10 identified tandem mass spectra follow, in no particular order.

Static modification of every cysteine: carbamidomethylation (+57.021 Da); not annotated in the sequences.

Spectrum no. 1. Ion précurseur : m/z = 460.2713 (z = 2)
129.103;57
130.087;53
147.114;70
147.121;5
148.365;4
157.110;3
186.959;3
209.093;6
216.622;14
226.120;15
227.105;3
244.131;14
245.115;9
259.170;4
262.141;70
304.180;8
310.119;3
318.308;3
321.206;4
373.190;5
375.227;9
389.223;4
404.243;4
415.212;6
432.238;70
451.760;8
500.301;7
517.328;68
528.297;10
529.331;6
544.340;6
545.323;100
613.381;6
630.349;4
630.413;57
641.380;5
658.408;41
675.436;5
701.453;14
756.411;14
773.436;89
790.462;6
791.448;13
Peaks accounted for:
147.114  y1 +K
262.141  y2 +D
375.227  y3 +I
304.180  b2 +RF
432.238  b3 +Q
545.323  b4 +I
658.408  b5 +I
773.436  b6 +D
129.103  y1-H2O
130.087  y1-NH3
244.131  y2-H2O
245.115  y2-NH3
415.212  b3-NH3
528.297  b4-NH3
641.380  b5-NH3
756.411  b6-NH3
404.243  a3
517.328  a4
630.413  a5
451.760  precursor-NH3++
389.223  int FQI
Best candidate: RFQIIDK
Reliability: confident
Precursor error: -0.7 ppm; Bonds covered: 5 of 6; From protein: Glycerol-3-phosphate dehydrogenase (LOC113493170, A0A7E5VEY1); Precursor neutral mass: 918.528 Da; Order not shown by the fragments: R1-F2

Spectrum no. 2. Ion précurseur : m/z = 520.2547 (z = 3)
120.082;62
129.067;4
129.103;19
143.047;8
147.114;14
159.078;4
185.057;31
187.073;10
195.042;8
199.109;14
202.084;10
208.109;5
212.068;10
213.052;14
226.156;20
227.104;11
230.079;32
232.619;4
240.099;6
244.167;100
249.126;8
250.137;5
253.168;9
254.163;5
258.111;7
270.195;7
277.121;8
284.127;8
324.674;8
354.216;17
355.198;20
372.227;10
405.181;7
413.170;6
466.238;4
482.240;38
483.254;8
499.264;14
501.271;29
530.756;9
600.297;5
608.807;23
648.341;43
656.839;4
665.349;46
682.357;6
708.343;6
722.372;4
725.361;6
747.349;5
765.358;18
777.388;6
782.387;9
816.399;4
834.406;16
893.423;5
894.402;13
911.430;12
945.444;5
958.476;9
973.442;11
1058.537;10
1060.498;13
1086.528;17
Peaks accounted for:
147.114  y1 +K
244.167  y2 +P
372.227  y3 +Q
501.271  y4 +E
648.341  y5 +F
324.674  y5++
777.388  y6 +E
834.406  y7 +G
1060.498  y9 +PE
530.756  y9++
608.807  y10++ +R
665.349  y11++ +L
722.372  y12++ +N
230.079  b2 +DN
499.264  b4 +LR
250.137  b4++
725.361  b6 +PE
782.387  b7 +G
911.430  b8 +E
129.103  y1-H2O
226.156  y2-H2O
354.216  y3-H2O
355.198  y3-NH3
816.399  y7-H2O
945.444  y8-H2O
600.297  y10-NH3++
656.839  y11-NH3++
212.068  b2-H2O
213.052  b2-NH3
482.240  b4-NH3
708.343  b6-NH3
765.358  b7-NH3
893.423  b8-H2O
894.402  b8-NH3
202.084  a2
159.078  int EG-CO
187.073  int EG
199.109  int PE-CO
227.104  int PE
240.099  int EQ-H2O
249.126  int EF-CO
254.163  int RP
258.111  int EQ
270.195  int LR
277.121  int EF
284.127  int PEG
405.181  int FEQ
413.170  int PEGE
120.082  immonium F
Best candidate: DNLRPEGEFEQPK
Reliability: confident
Precursor error: -0.0 ppm; Bonds covered: 11 of 12; From protein: Titin isoform X1 (LOC113495447, A0A7E5VNR1); Precursor neutral mass: 1557.742 Da; Order not shown by the fragments: P5-E6

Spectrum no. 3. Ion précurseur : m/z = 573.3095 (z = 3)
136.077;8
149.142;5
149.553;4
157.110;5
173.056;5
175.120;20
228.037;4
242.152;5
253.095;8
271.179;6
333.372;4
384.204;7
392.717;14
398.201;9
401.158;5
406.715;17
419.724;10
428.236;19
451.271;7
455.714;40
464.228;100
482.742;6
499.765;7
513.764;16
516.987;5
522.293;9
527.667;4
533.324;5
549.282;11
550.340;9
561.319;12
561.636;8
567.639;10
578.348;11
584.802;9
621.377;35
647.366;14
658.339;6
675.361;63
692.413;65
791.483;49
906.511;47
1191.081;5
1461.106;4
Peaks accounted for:
175.120  y1 +R
451.271  y3 +YI
550.340  y4 +V
621.377  y5 +A
692.413  y6 +A
791.483  y7 +V
906.511  y8 +D
522.293  y9++ +H
561.319  b5
675.361  b6 +N
406.715  b7++ +H
464.228  b8++ +D
513.764  b9++ +V
549.282  b10++ +A
584.802  b11++ +A
157.110  y1-H2O
271.179  y2-NH3
658.339  b6-NH3
398.201  b7-NH3++
455.714  b8-NH3++
533.324  a5
647.366  a6
567.639  precursor-NH3+++
242.152  int VAA
253.095  int HD
136.077  immonium Y
Best candidate: RLGYANHDVAAVYIR
Reliability: confident
Precursor error: +0.4 ppm; Bonds covered: 9 of 14; From protein: Cytokine-like nuclear factor N-PAC (LOC113502935, A0A7E5WIG1); Precursor neutral mass: 1716.907 Da; Order not shown by the fragments: R1-A5, Y13-I14

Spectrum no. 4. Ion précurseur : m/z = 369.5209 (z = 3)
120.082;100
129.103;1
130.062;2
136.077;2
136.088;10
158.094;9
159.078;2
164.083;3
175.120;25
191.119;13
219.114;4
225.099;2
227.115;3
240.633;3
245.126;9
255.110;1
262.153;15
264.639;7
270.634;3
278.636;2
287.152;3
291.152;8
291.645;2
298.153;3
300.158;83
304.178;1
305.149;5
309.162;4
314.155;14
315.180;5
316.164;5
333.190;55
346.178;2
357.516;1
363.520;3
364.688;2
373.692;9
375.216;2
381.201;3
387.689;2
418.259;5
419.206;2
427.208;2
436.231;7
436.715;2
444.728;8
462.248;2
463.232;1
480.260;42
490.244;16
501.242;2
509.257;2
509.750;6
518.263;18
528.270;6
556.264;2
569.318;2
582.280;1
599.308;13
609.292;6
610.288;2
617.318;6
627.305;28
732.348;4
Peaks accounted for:
175.120  y1 +R
262.153  y2 +S
333.190  y3 +A
480.260  y4 +F
240.633  y4++
617.318  y5 +H
309.162  y5++
732.348  y6 +D
444.728  y7++ +R
518.263  y8++ +F
219.114  b2 +AF
375.216  b3 +R
490.244  b4 +D
627.305  b5 +H
314.155  b5++
387.689  b6++ +F
158.094  y1-NH3
245.126  y2-NH3
315.180  y3-H2O
316.164  y3-NH3
462.248  y4-H2O
463.232  y4-NH3
599.308  y5-H2O
300.158  y5-H2O++
509.257  y8-H2O++
509.750  y8-NH3++
609.292  b5-H2O
305.149  b5-H2O++
191.119  a2
363.520  precursor-H2O+++
159.078  int AS
304.178  int FR
419.206  int FRD
556.264  int FRDH
120.082  immonium F
Best candidate: AFRDHFASR
Reliability: confident
Precursor error: -0.8 ppm; Bonds covered: 8 of 8; From protein: Asparagine--tRNA ligase, cytoplasmic (LOC113503013, A0A7E5WIQ6); Precursor neutral mass: 1105.541 Da; Order not shown by the fragments: none

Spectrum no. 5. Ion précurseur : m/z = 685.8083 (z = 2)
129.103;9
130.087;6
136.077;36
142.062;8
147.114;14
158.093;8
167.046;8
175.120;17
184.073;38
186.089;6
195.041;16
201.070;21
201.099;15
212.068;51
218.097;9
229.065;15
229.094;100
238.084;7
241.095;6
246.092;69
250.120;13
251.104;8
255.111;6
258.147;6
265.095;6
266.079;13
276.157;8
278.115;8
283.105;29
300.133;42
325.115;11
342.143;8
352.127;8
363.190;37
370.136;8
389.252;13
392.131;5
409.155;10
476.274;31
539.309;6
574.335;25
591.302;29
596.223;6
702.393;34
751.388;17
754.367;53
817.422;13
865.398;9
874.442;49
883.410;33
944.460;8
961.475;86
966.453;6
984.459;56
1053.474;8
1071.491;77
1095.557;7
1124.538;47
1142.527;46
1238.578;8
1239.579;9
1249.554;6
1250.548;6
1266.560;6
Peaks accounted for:
147.114  y1 +K
276.157  y2 +E
363.190  y3 +S
476.274  y4 +L
591.302  y5 +D
754.367  y6 +Y
883.410  y7 +E
984.459  y8 +T
1071.491  y9 +S
1142.527  y10 +A
229.094  b2 +NN
300.133  b3 +A
129.103  y1-H2O
130.087  y1-NH3
258.147  y2-H2O
865.398  y7-H2O
966.453  y8-H2O
1053.474  y9-H2O
212.068  b2-NH3
283.105  b3-NH3
370.136  b4-NH3
201.099  a2
158.093  int NA-CO
186.089  int NA
136.077  immonium Y
Best candidate: NNASTEYDLSEK
Reliability: confident
Precursor error: +1.7 ppm; Bonds covered: 10 of 11; From protein: 60S ribosomal protein L3 (LOC113506956, A0A7E5WYP5); Precursor neutral mass: 1369.602 Da; Order not shown by the fragments: none

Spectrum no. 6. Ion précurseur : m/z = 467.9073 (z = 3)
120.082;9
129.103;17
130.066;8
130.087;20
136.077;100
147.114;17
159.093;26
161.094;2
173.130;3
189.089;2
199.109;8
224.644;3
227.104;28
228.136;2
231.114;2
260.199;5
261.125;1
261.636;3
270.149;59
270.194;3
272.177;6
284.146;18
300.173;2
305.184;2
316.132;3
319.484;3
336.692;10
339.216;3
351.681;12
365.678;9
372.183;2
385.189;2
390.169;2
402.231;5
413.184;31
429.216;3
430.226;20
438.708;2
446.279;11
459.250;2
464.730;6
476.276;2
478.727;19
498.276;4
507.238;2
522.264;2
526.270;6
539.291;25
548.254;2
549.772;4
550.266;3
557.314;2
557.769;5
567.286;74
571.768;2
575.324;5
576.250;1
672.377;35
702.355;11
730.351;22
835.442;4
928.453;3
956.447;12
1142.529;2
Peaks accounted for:
147.114  y1 +K
260.199  y2 +I
446.279  y3 +W
575.324  y4 +E
672.377  y5 +P
336.692  y5++
835.442  y6 +Y
270.194  b2 +RL
430.226  b3 +C
567.286  b4 +H
284.146  b4++
730.351  b5 +Y
365.678  b5++
956.447  b7 +PE
478.727  b7++
1142.529  b8 +W
571.768  b8++
129.103  y1-H2O
130.087  y1-NH3
557.314  y4-H2O
557.769  y8-H2O++
402.231  a3
539.291  a4
702.355  a5
928.453  a7
199.109  int PE-CO
227.104  int PE
261.125  int YP
272.177  int WI-CO
300.173  int WI
316.132  int EW
390.169  int YPE
413.184  int PEW
429.216  int EWI
526.270  int PEWI
576.250  int YPEW
136.077  immonium Y
159.093  immonium W
Best candidate: RLCHYPEWIK
Reliability: confident
Precursor error: -1.6 ppm; Bonds covered: 8 of 9; From protein: Rho GTPase-activating protein 190 isoform X1 (LOC113498072, A0A7E5VZJ4); Precursor neutral mass: 1400.700 Da; Order not shown by the fragments: R1-L2

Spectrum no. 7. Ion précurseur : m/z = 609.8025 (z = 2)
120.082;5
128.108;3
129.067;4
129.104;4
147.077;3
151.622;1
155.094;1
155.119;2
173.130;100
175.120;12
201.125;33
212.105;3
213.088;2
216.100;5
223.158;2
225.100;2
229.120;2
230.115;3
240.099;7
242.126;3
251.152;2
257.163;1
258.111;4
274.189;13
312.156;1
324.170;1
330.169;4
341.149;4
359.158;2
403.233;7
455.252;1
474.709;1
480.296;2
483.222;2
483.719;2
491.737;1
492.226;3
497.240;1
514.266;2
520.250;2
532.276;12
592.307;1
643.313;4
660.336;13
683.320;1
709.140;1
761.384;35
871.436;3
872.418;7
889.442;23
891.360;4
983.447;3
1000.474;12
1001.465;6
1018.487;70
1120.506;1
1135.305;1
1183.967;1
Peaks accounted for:
175.120  y1 +R
274.189  y2 +V
403.233  y3 +E
532.276  y4 +E
660.336  y5 +Q
761.384  y6 +T
889.442  y7 +Q
1018.487  y8 +E
201.125  b2 +TV
330.169  b3 +E
257.163  y2-NH3
514.266  y4-H2O
643.313  y5-NH3
871.436  y7-H2O
872.418  y7-NH3
1000.474  y8-H2O
1001.465  y8-NH3
312.156  b3-H2O
173.130  a2
212.105  int QT-H2O
229.120  int VE
230.115  int QT
240.099  int EQ-H2O
258.111  int EQ
341.149  int EQT-H2O
359.158  int EQT
Best candidate: TVEQTQEEVR
Reliability: confident
Precursor error: +1.4 ppm; Bonds covered: 8 of 9; From protein: U5 small nuclear ribonucleoprotein 200 kDa helicase (LOC113505650, A0A7E5WTU0); Precursor neutral mass: 1217.590 Da; Order not shown by the fragments: T1-V2

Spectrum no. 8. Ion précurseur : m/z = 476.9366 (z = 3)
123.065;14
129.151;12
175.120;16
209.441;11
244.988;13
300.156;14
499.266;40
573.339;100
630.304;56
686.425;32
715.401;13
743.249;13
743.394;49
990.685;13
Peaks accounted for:
175.120  y1 +R
573.339  y5
686.425  y6 +L
499.266  b4
630.304  b5 +M
743.394  b6 +L
715.401  a6
300.156  int LGE
Best candidate: QRVDMLLGELVR
Reliability: probable
Precursor error: -2.7 ppm; Bonds covered: 5 of 11; From protein: Mediator of RNA polymerase II transcription subunit 6 (LOC113504853, A0A7E5WQW2); Precursor neutral mass: 1427.788 Da; Order not shown by the fragments: Q1-D4, G8-V11

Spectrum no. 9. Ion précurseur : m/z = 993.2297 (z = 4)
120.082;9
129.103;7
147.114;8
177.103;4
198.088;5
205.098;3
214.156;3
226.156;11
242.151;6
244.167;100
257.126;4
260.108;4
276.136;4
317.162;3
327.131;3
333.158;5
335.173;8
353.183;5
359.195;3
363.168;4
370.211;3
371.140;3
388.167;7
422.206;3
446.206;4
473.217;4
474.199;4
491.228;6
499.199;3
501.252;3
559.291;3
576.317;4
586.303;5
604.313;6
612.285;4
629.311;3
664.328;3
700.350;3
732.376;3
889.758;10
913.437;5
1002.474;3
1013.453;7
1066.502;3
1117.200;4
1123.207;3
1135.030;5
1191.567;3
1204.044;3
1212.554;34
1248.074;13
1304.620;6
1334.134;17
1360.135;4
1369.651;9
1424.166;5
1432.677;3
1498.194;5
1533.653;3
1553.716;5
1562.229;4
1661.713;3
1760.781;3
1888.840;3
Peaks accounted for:
147.114  y1 +K
244.167  y2 +P
359.195  y3 +D
1002.474  y18++
1066.502  y19++ +Q
1135.030  y20++ +H
1191.567  y21++ +I
1334.134  y24++ +PGM
889.758  y24+++
1369.651  y25++ +A
913.437  y25+++
363.168  b4
491.228  b5 +Q
604.313  b6 +I
732.376  b7 +Q
129.103  y1-H2O
226.156  y2-H2O
198.088  b3-H2O
473.217  b5-H2O
474.199  b5-NH3
586.303  b6-H2O
335.173  a4
576.317  a6
177.103  int GF-CO
205.098  int GF
214.156  int QI-CO
242.151  int QI
257.126  int QQ
260.108  int QM
276.136  int FQ
333.158  int GFQ
370.211  int QIQ
388.167  int QMQ
501.252  int QIQM
664.328  int PGMIHQ
120.082  immonium F
Best candidate: GTGFQIQMQQLAPGMIHQVQGACSECRGQGEIIDPK
Reliability: probable
Precursor error: +3.6 ppm; Bonds covered: 13 of 35; From protein: DnaJ homolog subfamily A member 1 (LOC113500490, A0A7E5W8U8); Precursor neutral mass: 3968.890 Da; Order not shown by the fragments: G1-F4, M8-L11, P13-M15, V19-I33

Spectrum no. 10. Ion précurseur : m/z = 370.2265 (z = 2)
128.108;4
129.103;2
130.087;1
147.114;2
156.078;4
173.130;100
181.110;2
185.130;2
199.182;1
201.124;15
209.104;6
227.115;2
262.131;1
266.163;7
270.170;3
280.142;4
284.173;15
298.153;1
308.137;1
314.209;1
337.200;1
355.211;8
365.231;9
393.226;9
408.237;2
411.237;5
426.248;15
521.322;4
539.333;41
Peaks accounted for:
147.114  y1 +K
284.173  y2 +H
355.211  y3 +A
426.248  y4 +A
539.333  y5 +L
270.170  y5++
201.124  b2 +SI
314.209  b3 +L
129.103  y1-H2O
130.087  y1-NH3
266.163  y2-H2O
337.200  y3-H2O
408.237  y4-H2O
173.130  a2
181.110  int AH-CO
185.130  int LA
209.104  int AH
280.142  int AAH
393.226  int LAAH
Best candidate: SILAAHK
Reliability: confident
Precursor error: -0.5 ppm; Bonds covered: 5 of 6; From protein: Kinesin-like protein KIF20B isoform X1 (LOC113499871, A0A7E5W7P1); Precursor neutral mass: 738.438 Da; Order not shown by the fragments: S1-I2

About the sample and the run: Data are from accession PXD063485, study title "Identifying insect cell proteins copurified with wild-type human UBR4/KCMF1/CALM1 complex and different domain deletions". The sample was prepared from Trichoplusia ni. Conditions of this sample: strain: High Five cells; material: purified recombinant human UBR4/KCMF1/CALM1 complex with copurified insect proteins; extract: HisTrap affinity and size-exclusion purification. Proteins were proteolysed with trypsin. Note that the data were acquired on Orbitrap Exploris 480 with HCD fragmentation.